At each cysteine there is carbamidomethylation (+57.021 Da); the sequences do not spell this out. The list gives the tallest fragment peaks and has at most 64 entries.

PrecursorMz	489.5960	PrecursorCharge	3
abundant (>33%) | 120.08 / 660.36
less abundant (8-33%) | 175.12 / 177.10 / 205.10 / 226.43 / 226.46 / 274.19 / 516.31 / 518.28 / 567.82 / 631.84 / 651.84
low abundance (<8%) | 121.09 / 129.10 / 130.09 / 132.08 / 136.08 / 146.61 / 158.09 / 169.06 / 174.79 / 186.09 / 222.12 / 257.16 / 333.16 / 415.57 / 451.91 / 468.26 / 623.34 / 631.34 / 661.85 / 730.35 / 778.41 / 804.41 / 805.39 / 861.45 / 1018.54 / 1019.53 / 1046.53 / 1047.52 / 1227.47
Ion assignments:
m/z 175.12: y1
m/z 274.19: y2
m/z 516.31: y4
m/z 631.34: y5
m/z 778.41: y6
m/z 518.28: y8++
m/z 567.82: y9++
m/z 631.84: y10++
m/z 660.36: y11++
m/z 205.10: b2
m/z 333.16: b3
m/z 158.09: y1-NH3
m/z 257.16: y2-NH3
m/z 623.34: y10-NH3++
m/z 651.84: y11-NH3++
m/z 1047.52: b9-NH3
m/z 177.10: a2
m/z 186.09: int(GQ)
m/z 120.08: F immonium
Candidate peptides:
1) FGQVTRFDIEVR, probability 99%
Modified residues: none | Molecular formula: C66H103N19O19 | Calculated monoisotopic mass: 1465.7678 Da | Bond coverage: 9 of 11 | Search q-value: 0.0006 | Order not shown by the fragments: T5-R6, I9-E10

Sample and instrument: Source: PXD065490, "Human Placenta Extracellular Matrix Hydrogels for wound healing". This sample is of Homo sapiens origin. Recorded for this sample: material: decellularized placental extracellular matrix. Enzymatic digestion was performed using trypsin. The mass spectrometer was Orbitrap Exploris 480.